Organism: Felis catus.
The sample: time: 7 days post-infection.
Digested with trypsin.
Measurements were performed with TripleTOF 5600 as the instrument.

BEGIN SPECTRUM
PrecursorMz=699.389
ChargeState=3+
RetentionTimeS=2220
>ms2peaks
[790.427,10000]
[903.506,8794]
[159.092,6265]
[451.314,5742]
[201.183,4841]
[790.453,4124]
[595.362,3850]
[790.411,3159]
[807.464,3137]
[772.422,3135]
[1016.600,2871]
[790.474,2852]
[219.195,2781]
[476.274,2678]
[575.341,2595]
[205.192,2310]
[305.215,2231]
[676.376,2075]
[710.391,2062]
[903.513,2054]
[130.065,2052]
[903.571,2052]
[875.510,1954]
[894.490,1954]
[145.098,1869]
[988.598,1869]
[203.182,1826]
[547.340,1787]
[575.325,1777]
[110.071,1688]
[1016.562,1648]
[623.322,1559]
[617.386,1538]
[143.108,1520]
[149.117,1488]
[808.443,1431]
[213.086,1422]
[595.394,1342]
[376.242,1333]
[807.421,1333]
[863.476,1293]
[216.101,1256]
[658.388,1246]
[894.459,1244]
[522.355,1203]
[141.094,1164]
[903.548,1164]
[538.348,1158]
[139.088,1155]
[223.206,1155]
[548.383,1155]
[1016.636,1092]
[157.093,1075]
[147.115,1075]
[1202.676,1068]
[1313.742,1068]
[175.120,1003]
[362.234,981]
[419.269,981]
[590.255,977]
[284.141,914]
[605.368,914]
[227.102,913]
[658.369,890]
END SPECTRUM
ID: [iTRAQ8plex]-GGGVTNLLWSPDGSK[iTRAQ8plex] (99%)
PTMs: an iTRAQ 8-plex tag on the N-terminus and an iTRAQ 8-plex tag on K15; Molecular formula: C79[13C]14H150N24[15N]2O28; Share of listed intensity explained: 38%; Bond coverage: 12 of 14; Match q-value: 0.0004; Organism: Felis catus; Measured neutral mass: 2095.145 Da; Order taken from the database: S10-P11
Labelled peaks: {"y1": 451.314, "y2": 538.348, "y3": 595.362, "y4": 710.391, "y6": 894.490, "b1": 362.234, "b3": 476.274, "b4": 575.341, "b5": 676.376, "b6": 790.427, "b7": 903.513, "b8": 1016.600, "b9": 1202.676, "b5-H2O": 658.388, "b6-H2O": 772.422, "a8": 988.598, "immonium W": 159.092}